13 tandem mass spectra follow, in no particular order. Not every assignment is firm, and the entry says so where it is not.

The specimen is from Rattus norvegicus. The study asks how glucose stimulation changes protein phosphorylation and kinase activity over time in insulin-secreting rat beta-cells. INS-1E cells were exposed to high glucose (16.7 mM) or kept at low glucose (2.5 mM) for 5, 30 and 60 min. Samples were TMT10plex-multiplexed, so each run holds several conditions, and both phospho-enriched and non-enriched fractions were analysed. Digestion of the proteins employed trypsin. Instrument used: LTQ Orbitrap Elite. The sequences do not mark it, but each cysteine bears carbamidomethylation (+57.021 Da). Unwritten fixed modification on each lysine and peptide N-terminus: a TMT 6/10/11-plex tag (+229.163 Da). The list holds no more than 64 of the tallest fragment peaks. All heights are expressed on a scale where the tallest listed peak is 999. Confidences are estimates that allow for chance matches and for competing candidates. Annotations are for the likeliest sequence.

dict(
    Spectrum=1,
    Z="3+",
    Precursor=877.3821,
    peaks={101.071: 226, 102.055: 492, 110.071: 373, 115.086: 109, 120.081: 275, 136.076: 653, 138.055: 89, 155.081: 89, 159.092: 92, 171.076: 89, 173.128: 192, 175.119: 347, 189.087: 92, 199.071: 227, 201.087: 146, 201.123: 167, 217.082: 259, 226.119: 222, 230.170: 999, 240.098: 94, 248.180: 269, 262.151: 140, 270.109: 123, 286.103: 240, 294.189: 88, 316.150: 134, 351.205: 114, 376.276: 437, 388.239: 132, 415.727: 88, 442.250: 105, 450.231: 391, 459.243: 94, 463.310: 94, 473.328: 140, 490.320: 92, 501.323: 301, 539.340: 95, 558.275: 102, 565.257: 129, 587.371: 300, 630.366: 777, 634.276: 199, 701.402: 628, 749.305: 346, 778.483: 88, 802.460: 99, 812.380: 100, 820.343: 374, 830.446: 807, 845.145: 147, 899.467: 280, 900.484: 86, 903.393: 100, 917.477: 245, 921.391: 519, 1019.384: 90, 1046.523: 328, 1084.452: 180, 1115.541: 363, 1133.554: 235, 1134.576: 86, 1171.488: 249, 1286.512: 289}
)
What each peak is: 175.119 (y(1)), 262.151 (y(2)), 450.231 (y(4)), 565.257 (y(5)), 388.239 (b(2)), 501.323 (b(3)), 630.366 (b(4)), 701.402 (b(5)), 830.446 (b(6)), 917.477 (b(7)), 1046.523 (b(8)), 1133.554 (b(9)), 634.276 (y(6)-H3PO4), 820.343 (y(8)-H3PO4), 921.391 (y(9)-H3PO4), 1084.452 (y(10)-H3PO4), 1171.488 (y(11)-H3PO4), 1286.512 (y(12)-H3PO4), 899.467 (b(7)-H2O), 1115.541 (b(9)-H2O), 473.328 (a(3)), 171.076 (int ST-H2O), 173.128 (int SL-CO), 189.087 (int ST), 199.071 (int ES-H2O), 201.087 (int EA), 201.123 (int SL), 217.082 (int ES), 316.150 (int SLD), 102.055 (imm. E), 136.076 (imm. Y), 230.170 (cleaved tag)
Best match: SALEAESESLDSYTADS[Phospho]DSTSR - 99%
Elemental formula: C100[13C]4H166N26[15N]O50P
Error: +4.8 ppm
Order taken from the database: S1-A2, L10-S17, S19-T20

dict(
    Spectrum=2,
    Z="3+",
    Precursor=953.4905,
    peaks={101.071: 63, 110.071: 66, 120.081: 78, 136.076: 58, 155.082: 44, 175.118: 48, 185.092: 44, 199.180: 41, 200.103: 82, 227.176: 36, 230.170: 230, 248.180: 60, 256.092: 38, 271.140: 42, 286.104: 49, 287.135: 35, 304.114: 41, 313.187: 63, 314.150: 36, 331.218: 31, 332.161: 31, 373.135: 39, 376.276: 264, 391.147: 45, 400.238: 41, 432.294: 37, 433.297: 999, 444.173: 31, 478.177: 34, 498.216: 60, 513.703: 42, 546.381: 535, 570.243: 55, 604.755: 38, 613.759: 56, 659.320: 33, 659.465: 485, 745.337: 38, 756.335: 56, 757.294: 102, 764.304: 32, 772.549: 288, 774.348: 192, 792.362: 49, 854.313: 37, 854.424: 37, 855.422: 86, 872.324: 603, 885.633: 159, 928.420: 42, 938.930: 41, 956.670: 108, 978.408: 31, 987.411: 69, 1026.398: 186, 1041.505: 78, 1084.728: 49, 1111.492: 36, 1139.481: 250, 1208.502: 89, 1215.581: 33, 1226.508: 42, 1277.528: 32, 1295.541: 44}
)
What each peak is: 376.276 (y(1)), 433.297 (y(2)), 546.381 (y(3)), 659.465 (y(4)), 772.549 (y(5)), 885.633 (y(6)), 956.670 (y(7)), 1084.728 (y(8)), 331.218 (b(1)), 498.216 (b(2)), 757.294 (b(5)), 872.324 (b(6)), 1026.398 (b(8)), 1139.481 (b(9)), 1226.508 (b(10)), 400.238 (b(2)-H3PO4), 659.320 (b(5)-H3PO4), 774.348 (b(6)-H3PO4), 854.313 (b(6)-H2O), 928.420 (b(8)-H3PO4), 1041.505 (b(9)-H3PO4), 1208.502 (b(10)-H2O), 1295.541 (b(11)-H2O), 1111.492 (a(9)), 155.082 (int PG), 199.180 (int LI-CO), 200.103 (int AQ), 227.176 (int LI), 271.140 (int AQA), 286.104 (int STD-H2O), 287.135 (int SAQ), 304.114 (int STD), 313.187 (int QAL), 391.147 (int SSTD), 101.071 (imm. Q), 230.170 (cleaved tag)
Best match: TS[Phospho]GSDDPGLSSSTDSAQALILLGK - 80%; or TSGS[Phospho]DDPGLSSSTDSAQALILLGK - 10%

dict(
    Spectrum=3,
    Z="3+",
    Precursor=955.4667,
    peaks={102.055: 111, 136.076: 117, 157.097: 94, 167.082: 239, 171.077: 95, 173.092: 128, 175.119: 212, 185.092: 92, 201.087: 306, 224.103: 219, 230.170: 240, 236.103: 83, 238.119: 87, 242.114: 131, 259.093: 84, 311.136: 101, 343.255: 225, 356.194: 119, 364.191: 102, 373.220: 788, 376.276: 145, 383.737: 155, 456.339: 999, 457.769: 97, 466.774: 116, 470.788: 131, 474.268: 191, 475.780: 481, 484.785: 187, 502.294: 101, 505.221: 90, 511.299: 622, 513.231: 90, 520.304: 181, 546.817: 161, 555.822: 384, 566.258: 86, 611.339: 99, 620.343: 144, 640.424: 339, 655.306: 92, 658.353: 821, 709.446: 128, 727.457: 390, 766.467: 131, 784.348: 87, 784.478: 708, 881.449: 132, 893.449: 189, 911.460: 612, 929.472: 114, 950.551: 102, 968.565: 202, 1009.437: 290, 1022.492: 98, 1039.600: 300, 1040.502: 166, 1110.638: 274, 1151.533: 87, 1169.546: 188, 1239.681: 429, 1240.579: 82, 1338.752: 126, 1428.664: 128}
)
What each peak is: 175.119 (y(1)), 373.220 (y(3)), 474.268 (y(4)), 658.353 (y(6)), 1009.437 (y(9)), 505.221 (y(9)++), 343.255 (b(1)), 456.339 (b(2)), 640.424 (b(4)), 727.457 (b(5)), 784.478 (b(6)), 968.565 (b(8)), 1039.600 (b(9)), 1110.638 (b(10)), 1239.681 (b(11)), 1338.752 (b(12)), 356.194 (y(3)-NH3), 364.191 (y(7)-H3PO4++), 911.460 (y(9)-H3PO4), 1040.502 (y(10)-H3PO4), 1169.546 (y(11)-H3PO4), 1240.579 (y(12)-H3PO4), 1428.664 (y(14)-H3PO4), 709.446 (b(5)-H2O), 766.467 (b(6)-H2O), 950.551 (b(8)-H2O), 157.097 (int PS-CO), 167.082 (int PS-H2O), 173.092 (int TA), 185.092 (int PS), 201.087 (int AE), 224.103 (int SGP-H2O), 242.114 (int SGP), 259.093 (int EE), 513.231 (int PSSGPS), 102.055 (imm. E), 230.170 (cleaved tag)
Best match: LLPSSGPSAAEVSTAEEPSS[Phospho]PSTPTR - 90%; or LLPSSGPSAAEVSTAEEPS[Phospho]SPSTPTR - 5%
Elemental formula: C115[13C]4H196N30[15N]O48P
Error: +3.2 ppm
Order taken from the database: P3-S4, P7-S8, S13-E17, P18-S20, P21-S22, P24-T25

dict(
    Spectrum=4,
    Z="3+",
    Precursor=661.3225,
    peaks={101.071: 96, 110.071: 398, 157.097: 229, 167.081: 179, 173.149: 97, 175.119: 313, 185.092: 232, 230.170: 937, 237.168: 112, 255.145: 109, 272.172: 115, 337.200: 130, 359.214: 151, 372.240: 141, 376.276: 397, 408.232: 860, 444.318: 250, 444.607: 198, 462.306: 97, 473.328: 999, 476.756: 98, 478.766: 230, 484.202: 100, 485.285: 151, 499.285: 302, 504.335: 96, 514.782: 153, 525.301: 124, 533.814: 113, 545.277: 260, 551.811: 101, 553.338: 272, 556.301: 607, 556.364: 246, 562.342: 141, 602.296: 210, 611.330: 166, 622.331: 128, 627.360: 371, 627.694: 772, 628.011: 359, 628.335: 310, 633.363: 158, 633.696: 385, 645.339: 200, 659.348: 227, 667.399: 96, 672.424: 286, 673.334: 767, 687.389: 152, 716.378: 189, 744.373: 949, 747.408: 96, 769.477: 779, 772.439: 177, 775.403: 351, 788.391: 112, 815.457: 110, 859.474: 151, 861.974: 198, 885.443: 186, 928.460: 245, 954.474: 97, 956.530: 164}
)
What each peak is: 376.276 (y(1)), 473.328 (y(2)), 237.168 (y(2)++), 545.277 (b(3)), 602.296 (b(4)), 673.334 (b(5)), 744.373 (b(6)), 928.460 (b(8)), 556.364 (y(3)-H3PO4), 772.439 (y(5)-H3PO4), 859.474 (y(6)-H3PO4), 956.530 (y(7)-H3PO4), 478.766 (y(7)-H3PO4++), 645.339 (a(5)), 716.378 (a(6)), 230.170 (cleaved tag)
Best match: AEDGAAPSPSSET[Phospho]PK - 95%
Elemental formula: C75[13C]8H135N18[15N]2O33P
Error: +0.5 ppm
Order taken from the database: A1-D3, P7-S8, P9-T13

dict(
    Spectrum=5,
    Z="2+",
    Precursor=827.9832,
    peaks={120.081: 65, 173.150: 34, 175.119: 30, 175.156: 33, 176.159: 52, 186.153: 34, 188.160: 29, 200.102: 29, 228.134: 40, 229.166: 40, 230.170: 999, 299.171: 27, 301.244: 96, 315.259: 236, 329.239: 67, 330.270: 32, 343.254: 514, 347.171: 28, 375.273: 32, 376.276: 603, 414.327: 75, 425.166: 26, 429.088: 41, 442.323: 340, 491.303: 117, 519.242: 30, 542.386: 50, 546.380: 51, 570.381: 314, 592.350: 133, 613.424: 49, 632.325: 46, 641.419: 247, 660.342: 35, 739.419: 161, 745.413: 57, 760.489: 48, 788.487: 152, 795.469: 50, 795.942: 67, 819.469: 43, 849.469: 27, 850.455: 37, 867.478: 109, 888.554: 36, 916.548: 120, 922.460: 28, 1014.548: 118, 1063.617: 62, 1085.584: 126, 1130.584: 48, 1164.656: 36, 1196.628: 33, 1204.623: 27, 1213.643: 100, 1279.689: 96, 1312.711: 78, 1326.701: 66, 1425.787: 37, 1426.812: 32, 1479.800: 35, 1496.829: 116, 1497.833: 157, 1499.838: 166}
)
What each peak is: 376.276 (y(1)), 491.303 (y(2)), 592.350 (y(3)), 739.419 (y(4)), 867.478 (y(5)), 1014.548 (y(6)), 1085.584 (y(7)), 1213.643 (y(8)), 1312.711 (y(9)), 343.254 (b(1)), 442.323 (b(2)), 570.381 (b(3)), 641.419 (b(4)), 788.487 (b(5)), 916.548 (b(6)), 1063.617 (b(7)), 1164.656 (b(8)), 1279.689 (b(9)), 849.469 (y(5)-H2O), 850.455 (y(5)-NH3), 315.259 (a(1)), 414.327 (a(2)), 542.386 (a(3)), 613.424 (a(4)), 760.489 (a(5)), 888.554 (a(6)), 819.469 (precursor-NH3++), 200.102 (int QA), 228.134 (int VQ), 299.171 (int VQA), 347.171 (int QAF), 120.081 (imm. F), 230.170 (cleaved tag)
Best match: LVQAFQFTDK - 99%
Elemental formula: C72[13C]8H125N15[15N]2O20
Error: +1.4 ppm
Order taken from the database: none

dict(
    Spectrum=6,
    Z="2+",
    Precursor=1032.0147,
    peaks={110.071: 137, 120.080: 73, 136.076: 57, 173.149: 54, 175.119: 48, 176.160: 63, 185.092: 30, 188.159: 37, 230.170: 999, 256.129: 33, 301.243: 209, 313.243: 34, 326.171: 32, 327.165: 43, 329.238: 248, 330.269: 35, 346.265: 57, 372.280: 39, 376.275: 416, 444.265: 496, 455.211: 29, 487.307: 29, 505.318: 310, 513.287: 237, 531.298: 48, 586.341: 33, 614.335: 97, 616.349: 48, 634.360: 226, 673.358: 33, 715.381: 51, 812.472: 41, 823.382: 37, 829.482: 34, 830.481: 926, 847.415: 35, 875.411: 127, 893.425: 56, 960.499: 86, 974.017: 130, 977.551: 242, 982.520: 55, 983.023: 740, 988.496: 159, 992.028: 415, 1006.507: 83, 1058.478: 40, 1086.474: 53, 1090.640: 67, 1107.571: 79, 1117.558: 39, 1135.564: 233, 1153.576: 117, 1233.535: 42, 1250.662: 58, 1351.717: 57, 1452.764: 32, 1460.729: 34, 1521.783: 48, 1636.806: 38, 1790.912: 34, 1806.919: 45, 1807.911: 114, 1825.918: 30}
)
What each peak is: 376.275 (y(1)), 505.318 (y(2)), 634.360 (y(3)), 830.481 (y(5)), 977.551 (y(6)), 1090.640 (y(7)), 1250.662 (y(8)), 1351.717 (y(9)), 1452.764 (y(10)), 329.238 (b(1)), 444.265 (b(2)), 1086.474 (b(7)), 1233.535 (b(8)), 487.307 (y(2)-H2O), 616.349 (y(3)-H2O), 812.472 (y(5)-H2O), 1521.783 (y(11)-H3PO4), 1636.806 (y(12)-H3PO4), 513.287 (b(3)-H3PO4), 614.335 (b(4)-H3PO4), 715.381 (b(5)-H3PO4), 875.411 (b(6)-H3PO4), 988.496 (b(7)-H3PO4), 1135.564 (b(8)-H3PO4), 1460.729 (b(11)-H3PO4), 301.243 (a(1)), 1058.478 (a(7)), 983.023 (precursor-H3PO4++), 326.171 (int PVE), 455.211 (int PVEE), 120.080 (imm. F), 230.170 (cleaved tag)
Best match: VDS[Phospho]TTCLFPVEEK - 50%; or VDST[Phospho]TCLFPVEEK - 45%

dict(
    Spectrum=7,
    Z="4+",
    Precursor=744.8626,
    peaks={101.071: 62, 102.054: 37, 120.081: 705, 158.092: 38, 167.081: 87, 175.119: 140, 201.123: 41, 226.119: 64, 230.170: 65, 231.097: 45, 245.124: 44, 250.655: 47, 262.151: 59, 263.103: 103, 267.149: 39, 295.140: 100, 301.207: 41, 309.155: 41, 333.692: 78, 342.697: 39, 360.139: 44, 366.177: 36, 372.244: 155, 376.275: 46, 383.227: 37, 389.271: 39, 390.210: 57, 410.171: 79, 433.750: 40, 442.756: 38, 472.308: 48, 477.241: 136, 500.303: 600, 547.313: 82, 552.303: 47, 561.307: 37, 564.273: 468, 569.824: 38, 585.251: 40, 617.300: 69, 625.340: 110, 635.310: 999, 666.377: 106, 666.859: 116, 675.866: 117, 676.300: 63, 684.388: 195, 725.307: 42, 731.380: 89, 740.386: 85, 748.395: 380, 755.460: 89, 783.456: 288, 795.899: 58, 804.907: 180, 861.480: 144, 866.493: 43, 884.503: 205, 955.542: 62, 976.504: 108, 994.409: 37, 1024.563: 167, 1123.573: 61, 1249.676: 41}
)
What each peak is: 175.119 (y(1)), 262.151 (y(2)), 390.210 (y(3)), 477.241 (y(4)), 564.273 (y(5)), 635.310 (y(6)), 748.395 (y(7)), 861.480 (y(8)), 976.504 (y(9)), 1123.573 (y(10)), 301.207 (b(1)), 372.244 (b(2)), 500.303 (b(3)), 684.388 (b(5)), 783.456 (b(6)), 884.503 (b(7)), 955.542 (b(8)), 158.092 (y(1)-NH3), 245.124 (y(2)-NH3), 617.300 (y(6)-H2O), 309.155 (y(6)-H2O++), 666.377 (b(5)-H2O), 866.493 (b(7)-H2O), 1024.563 (b(9)-H3PO4), 1249.676 (b(11)-H3PO4), 472.308 (a(3)), 755.460 (a(6)), 201.123 (int VT), 226.119 (int QP), 231.097 (int TE), 263.103 (int FD), 360.139 (int TEE), 410.171 (int FFD), 585.251 (int PQTEE), 101.071 (imm. Q), 102.054 (imm. E), 120.081 (imm. F), 230.170 (cleaved tag)
Best match: AAQPSVTAS[Phospho]PQTEEFFDLIASSQSR - 99%
Elemental formula: C123[13C]4H200N32[15N]O47P
Error: +3.2 ppm
Order taken from the database: P4-S5, S9-F15

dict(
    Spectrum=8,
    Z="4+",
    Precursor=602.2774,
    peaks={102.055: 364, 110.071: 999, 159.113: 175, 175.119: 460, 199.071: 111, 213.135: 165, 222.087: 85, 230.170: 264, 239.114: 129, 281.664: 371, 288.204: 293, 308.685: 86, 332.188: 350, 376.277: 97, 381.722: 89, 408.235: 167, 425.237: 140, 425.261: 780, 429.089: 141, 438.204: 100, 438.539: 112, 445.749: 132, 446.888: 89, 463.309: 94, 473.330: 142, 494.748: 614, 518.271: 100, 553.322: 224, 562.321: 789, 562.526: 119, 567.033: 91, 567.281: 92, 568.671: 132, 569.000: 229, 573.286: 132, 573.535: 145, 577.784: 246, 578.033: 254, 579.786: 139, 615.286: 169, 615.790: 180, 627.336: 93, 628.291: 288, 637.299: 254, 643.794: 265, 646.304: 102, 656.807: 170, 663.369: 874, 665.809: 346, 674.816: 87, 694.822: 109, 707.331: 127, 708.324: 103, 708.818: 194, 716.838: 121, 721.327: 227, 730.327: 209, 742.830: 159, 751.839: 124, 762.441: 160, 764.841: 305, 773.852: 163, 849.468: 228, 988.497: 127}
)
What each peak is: 175.119 (y(1)), 288.204 (y(2)), 425.261 (y(3)), 213.135 (y(3)++), 562.321 (y(4)), 281.664 (y(4)++), 663.369 (y(5)), 332.188 (y(5)++), 762.441 (y(6)), 381.722 (y(6)++), 849.468 (y(7)), 425.237 (y(7)++), 518.271 (y(9)++), 988.497 (b(6)), 494.748 (b(6)++), 408.235 (y(3)-NH3), 627.336 (b(3)-NH3), 579.786 (b(8)-H3PO4++), 637.299 (b(9)-H3PO4++), 665.809 (b(10)-H3PO4++), 730.327 (b(11)-H3PO4++), 773.852 (b(12)-H3PO4++), 577.784 (precursor-H3PO4++++), 239.114 (int TH), 102.055 (imm. E), 110.071 (imm. H), 230.170 (cleaved tag), 578.033 (precursor-H3PO4++++ isotope)
Best match: REEQTDTS[Phospho]DGESVTHHIR - 70%; or REEQTDT[Phospho]SDGESVTHHIR - 25%

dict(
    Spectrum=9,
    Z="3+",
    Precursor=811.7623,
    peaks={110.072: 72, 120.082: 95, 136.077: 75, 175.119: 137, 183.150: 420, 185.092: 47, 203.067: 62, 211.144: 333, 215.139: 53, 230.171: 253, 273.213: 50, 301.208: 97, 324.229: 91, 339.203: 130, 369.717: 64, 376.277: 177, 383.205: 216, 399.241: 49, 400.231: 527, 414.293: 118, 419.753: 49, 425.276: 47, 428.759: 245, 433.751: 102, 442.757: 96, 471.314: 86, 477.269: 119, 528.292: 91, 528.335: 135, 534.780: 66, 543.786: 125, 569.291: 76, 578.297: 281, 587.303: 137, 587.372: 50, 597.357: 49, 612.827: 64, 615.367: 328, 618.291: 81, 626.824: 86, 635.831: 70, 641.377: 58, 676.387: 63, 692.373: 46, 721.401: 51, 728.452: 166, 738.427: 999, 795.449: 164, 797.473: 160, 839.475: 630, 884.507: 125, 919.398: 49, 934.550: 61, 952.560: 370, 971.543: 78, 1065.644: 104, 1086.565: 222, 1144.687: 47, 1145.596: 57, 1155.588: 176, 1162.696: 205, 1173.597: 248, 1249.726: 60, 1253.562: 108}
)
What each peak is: 175.119 (y(1)), 400.231 (y(4)), 528.292 (y(5)), 641.377 (y(6)), 738.427 (y(7)), 369.717 (y(7)++), 839.475 (y(8)), 952.560 (y(9)), 1065.644 (y(10)), 1162.696 (y(11)), 1249.726 (y(12)), 301.208 (b(1)), 414.293 (b(2)), 471.314 (b(3)), 528.335 (b(4)), 615.367 (b(5)), 728.452 (b(6)), 383.205 (y(4)-NH3), 721.401 (y(7)-NH3), 934.550 (y(9)-H2O), 1144.687 (y(11)-H2O), 597.357 (b(5)-H2O), 797.473 (b(7)-H3PO4), 884.507 (b(8)-H3PO4), 971.543 (b(9)-H3PO4), 1086.565 (b(10)-H3PO4), 1173.597 (b(11)-H3PO4), 1253.562 (b(11)-H2O), 273.213 (a(1)), 587.372 (a(5)), 183.150 (int PL-CO), 185.092 (int SP), 203.067 (int SD), 211.144 (int PL), 215.139 (int LT), 324.229 (int PLL), 339.203 (int PLQ), 425.276 (int PLLT), 230.171 (cleaved tag)
Best match: ALGGSLS[Phospho]SSDSPLLTPLQPGAR - 90%; or ALGGSLSS[Phospho]SDSPLLTPLQPGAR - 5%
Elemental formula: C99[13C]4H175N27[15N]O37P
Error: +5.6 ppm
Order taken from the database: S7-D10, P19-A21

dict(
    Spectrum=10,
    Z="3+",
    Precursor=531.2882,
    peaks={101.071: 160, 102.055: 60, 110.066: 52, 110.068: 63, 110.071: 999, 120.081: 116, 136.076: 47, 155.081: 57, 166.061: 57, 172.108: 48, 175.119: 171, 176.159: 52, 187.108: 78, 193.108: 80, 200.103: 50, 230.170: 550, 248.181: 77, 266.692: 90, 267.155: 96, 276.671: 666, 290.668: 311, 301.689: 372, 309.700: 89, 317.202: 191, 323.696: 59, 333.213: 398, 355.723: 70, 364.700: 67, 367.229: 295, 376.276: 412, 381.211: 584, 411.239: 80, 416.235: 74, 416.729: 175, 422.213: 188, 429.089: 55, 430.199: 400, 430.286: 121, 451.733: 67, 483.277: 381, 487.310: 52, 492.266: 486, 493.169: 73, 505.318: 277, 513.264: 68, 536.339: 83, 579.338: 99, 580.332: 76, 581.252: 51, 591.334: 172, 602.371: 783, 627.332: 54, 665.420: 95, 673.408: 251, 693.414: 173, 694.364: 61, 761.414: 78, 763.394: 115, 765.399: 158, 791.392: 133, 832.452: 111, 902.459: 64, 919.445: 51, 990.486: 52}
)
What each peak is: 376.276 (y(1)), 505.318 (y(2)), 602.371 (y(3)), 301.689 (y(3)++), 673.408 (y(4)), 317.202 (b(1)), 581.252 (b(3)), 791.392 (b(5)), 919.445 (b(6)), 990.486 (b(7)), 487.310 (y(2)-H2O), 483.277 (b(3)-H3PO4), 580.332 (b(4)-H3PO4), 693.414 (b(5)-H3PO4), 763.394 (a(5)), 101.071 (imm. Q), 102.055 (imm. E), 230.170 (cleaved tag)
Best match: SPS[Phospho]PLQAPEK - 99%
Elemental formula: C62[13C]8H117N14[15N]2O23P
Error: +0.2 ppm
Order taken from the database: P2-S3, P4-L5

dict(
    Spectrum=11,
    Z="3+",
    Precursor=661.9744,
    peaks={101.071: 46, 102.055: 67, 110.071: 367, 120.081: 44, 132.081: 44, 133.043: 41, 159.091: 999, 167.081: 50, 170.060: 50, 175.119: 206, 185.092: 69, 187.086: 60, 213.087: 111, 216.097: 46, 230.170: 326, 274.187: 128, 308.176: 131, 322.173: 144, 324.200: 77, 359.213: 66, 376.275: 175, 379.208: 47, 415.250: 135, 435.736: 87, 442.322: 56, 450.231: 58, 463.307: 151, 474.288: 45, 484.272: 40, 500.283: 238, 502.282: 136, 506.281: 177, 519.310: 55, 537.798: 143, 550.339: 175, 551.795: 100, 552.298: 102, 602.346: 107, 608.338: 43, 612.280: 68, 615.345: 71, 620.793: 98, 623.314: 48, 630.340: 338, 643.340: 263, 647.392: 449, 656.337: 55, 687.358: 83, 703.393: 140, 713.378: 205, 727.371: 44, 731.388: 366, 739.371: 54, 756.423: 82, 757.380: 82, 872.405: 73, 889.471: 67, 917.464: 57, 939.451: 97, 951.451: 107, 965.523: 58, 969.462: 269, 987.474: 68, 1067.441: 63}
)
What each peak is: 175.119 (y(1)), 274.187 (y(2)), 500.283 (y(4)), 1067.441 (y(9)), 415.250 (b(2)), 502.282 (b(3)), 630.340 (b(4)), 731.388 (b(5)), 917.464 (b(6)), 656.337 (y(6)-H3PO4), 757.380 (y(7)-H3PO4), 872.405 (y(8)-H3PO4), 969.462 (y(9)-H3PO4), 484.272 (b(3)-H2O), 713.378 (b(5)-H2O), 474.288 (a(3)), 602.346 (a(4)), 703.393 (a(5)), 889.471 (a(6)), 185.092 (int PD-CO), 213.087 (int PD), 216.097 (int QS), 101.071 (imm. Q), 102.055 (imm. E), 159.091 (imm. W), 230.170 (cleaved tag)
Best match: GQSQTWPDTSS[Phospho]PEVR - 75%; or GQSQTWPDTS[Phospho]SPEVR - 20%

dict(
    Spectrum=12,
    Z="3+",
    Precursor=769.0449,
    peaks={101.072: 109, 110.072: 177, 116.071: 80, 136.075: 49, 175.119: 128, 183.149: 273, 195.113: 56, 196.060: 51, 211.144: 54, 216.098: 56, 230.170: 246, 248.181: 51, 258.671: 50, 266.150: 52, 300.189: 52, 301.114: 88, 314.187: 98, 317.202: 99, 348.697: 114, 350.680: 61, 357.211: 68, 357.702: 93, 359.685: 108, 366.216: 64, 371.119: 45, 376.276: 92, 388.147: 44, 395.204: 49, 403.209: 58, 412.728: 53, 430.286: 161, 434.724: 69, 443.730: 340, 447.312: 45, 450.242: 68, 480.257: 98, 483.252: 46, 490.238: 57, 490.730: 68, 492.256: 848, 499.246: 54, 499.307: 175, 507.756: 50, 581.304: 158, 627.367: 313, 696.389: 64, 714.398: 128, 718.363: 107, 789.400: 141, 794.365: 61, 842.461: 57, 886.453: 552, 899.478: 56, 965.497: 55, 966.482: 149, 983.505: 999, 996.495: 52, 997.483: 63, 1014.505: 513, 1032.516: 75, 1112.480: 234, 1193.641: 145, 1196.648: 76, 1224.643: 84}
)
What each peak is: 175.119 (y(1)), 480.257 (y(4)), 581.304 (y(5)), 718.363 (y(6)), 359.685 (y(6)++), 789.400 (y(7)), 395.204 (y(7)++), 886.453 (y(8)), 443.730 (y(8)++), 983.505 (y(9)), 492.256 (y(9)++), 1193.641 (y(11)), 317.202 (b(1)), 430.286 (b(2)), 1112.480 (b(8)), 350.680 (y(6)-H2O++), 434.724 (y(8)-H2O++), 965.497 (y(9)-H2O), 966.482 (y(9)-NH3), 483.252 (y(9)-H2O++), 499.307 (b(3)-H3PO4), 627.367 (b(4)-H3PO4), 714.398 (b(5)-H3PO4), 794.365 (b(5)-H2O), 842.461 (b(6)-H3PO4), 899.478 (b(7)-H3PO4), 1014.505 (b(8)-H3PO4), 1224.643 (b(10)-H3PO4), 183.149 (int PL-CO), 195.113 (int PP), 211.144 (int PL), 216.098 (int QS), 266.150 (int PPA), 301.114 (int QGD), 388.147 (int SQGD), 403.209 (int PPAH), 101.072 (imm. Q), 110.072 (imm. H), 230.170 (cleaved tag)
Best match: SLS[Phospho]QSQGDPLPPAHTGTFR - 95%
Elemental formula: C94[13C]4H155N27[15N]O34P
Error: +1.1 ppm
Order taken from the database: S3-D8, P9-L10, G16-F18

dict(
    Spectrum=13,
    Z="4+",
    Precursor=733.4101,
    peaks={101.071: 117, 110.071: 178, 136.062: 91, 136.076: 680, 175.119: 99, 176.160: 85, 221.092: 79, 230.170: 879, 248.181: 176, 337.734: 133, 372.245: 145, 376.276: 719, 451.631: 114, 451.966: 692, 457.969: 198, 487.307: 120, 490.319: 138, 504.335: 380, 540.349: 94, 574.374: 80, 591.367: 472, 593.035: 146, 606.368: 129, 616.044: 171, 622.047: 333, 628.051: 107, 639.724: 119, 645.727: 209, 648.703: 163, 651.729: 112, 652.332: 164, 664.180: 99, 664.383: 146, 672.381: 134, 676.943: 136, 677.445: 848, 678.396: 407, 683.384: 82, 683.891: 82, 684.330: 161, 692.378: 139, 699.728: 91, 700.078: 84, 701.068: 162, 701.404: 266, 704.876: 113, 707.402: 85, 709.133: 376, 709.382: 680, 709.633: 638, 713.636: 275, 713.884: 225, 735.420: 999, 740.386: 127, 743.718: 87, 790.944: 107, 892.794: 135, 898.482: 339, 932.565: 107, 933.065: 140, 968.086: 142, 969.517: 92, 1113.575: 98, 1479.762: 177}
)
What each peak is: 376.276 (y(1)), 504.335 (y(2)), 591.367 (y(3)), 678.396 (y(4)), 735.420 (y(5)), 898.482 (y(6)), 969.517 (y(7)), 1113.575 (y(9)), 1479.762 (y(13)), 740.386 (y(13)++), 337.734 (b(2)++), 487.307 (y(2)-NH3), 677.445 (b(7)-H3PO4++), 932.565 (b(13)-H3PO4++), 968.086 (b(14)-H3PO4++), 101.071 (imm. Q), 136.076 (imm. Y), 230.170 (cleaved tag), 933.065 (b(13)-H3PO4++ isotope)
Best match: KSPVGKS[Phospho]PPATGSAYGSSQK - 95%
Elemental formula: C115[13C]16H217N28[15N]4O40P
Error: +0.9 ppm
Order taken from the database: K1-S2, P3-S7, P8-T11, G12-S13